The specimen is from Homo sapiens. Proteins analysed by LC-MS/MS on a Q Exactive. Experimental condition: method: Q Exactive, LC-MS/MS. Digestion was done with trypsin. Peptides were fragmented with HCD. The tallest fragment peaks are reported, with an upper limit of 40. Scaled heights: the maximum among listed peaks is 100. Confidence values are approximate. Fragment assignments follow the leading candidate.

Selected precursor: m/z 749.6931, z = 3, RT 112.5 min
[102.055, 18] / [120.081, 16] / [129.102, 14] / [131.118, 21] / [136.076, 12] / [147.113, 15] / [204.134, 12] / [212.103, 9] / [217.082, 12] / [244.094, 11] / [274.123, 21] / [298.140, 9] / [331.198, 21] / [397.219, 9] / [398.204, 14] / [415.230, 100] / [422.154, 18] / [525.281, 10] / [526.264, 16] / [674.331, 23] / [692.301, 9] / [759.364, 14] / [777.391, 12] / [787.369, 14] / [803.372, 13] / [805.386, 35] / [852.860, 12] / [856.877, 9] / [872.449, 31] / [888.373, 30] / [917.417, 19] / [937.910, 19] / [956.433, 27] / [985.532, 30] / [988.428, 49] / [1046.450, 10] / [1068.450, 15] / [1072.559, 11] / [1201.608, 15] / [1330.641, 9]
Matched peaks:
y(1) 147.113
y(2) 204.134
y(4) 415.230
y(6) 674.331
y(7) 803.372
y(8) 917.417
y(9) 1046.450
b(7) 759.364
b(8) 872.449
b(9) 985.532
b(10) 1072.559
b(11) 1201.608
b(12) 1330.641
b(14)^2 787.369
y(1)-H2O 129.102
y(4)-H2O 397.219
y(4)-NH3 398.204
y(5)-NH3 526.264
b(3)-H2O 298.140
b(17)-H2O^2 956.433
internal-PN 212.103
internal-SE 217.082
internal-EN 244.094
E immonium 102.055
Candidate sequences:
#1 DSLGTREILSEENEMQPNGK: 99%
Modified residues: none | Molecular formula: C91H151N27O37S | Precursor error: +4.0 ppm | Backbone bonds with an ion: 11 of 19 | Protein: Long-chain-fatty-acid--CoA ligase 4 (ACSL4, O60488) | Position in protein: 94-113 | Taxon: Homo sapiens | Neutral mass: 2246.057 Da | Residues the ladder does not order: D1-E7, M15-Q16, P17-N18